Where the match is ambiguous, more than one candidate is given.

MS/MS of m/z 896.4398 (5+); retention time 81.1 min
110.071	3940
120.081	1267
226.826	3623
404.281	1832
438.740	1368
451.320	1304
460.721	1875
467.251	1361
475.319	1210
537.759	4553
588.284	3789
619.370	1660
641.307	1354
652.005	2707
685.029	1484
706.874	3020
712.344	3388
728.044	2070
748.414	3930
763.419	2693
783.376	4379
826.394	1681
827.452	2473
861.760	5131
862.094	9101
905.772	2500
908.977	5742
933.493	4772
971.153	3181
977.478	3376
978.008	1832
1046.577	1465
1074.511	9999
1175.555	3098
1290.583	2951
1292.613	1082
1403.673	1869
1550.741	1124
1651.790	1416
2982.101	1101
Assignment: (+304.21)-VASGEAGGITQHIGAYHVETENGMITFLDTPGHAAFTSMR
ID confidence: 99%
Also possible: none
Modified residues: a TMTpro tag on the N-terminus
Elemental formula: C189[13C]7H302N52[15N]2O62S2
Precursor error: -2.9 ppm
Intensity explained: 82%
Backbone bonds with an ion: 24 of 39
Observed mass: 4477.163 Da
What each peak is: immonium H (110.071); immonium F (120.081); b1 (404.281); y8++ (460.721); b2 (475.319); y10++ (537.759); y11++ (588.284); b4 (619.370); y5 (641.307); b17+++ (652.005); b18+++ (685.029); b12++ (706.874); y6 (712.344); b19+++ (728.044); b5 (748.414); b13++ (763.419); y7 (783.376); y15++ (826.394); b15++ (827.452); b23+++ (861.760); b23+++ M+1 (862.094); b16++ (908.977); b8 (933.493); b9 (1046.577); y10 (1074.511); y11 (1175.555); y12 (1290.583); y13 (1403.673); y14 (1550.741); y15 (1651.790)

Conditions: The proteins were cleaved with trypsin. For these measurements the instrument was Orbitrap Fusion Lumos.